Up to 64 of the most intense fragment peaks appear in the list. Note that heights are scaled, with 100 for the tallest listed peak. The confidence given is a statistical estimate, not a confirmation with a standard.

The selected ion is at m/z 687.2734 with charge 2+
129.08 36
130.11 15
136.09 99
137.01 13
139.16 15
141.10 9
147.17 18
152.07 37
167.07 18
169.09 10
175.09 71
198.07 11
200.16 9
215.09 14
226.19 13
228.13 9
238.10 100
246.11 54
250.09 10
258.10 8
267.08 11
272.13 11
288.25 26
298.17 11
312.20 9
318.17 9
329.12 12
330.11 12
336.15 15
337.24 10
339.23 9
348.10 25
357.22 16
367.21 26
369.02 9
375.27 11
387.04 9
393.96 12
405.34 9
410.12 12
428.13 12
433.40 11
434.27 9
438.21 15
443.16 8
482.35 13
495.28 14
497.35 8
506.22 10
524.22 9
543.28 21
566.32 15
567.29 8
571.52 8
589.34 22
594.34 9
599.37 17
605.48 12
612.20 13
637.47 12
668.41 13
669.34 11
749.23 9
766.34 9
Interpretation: no peptide assigned
Observed mass: 1372.532 Da

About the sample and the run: The sample originates from Mus musculus. Analysis was carried out on Orbitrap Fusion Lumos. Low-resolution MS/MS; allow 0.5 m/z on fragment masses.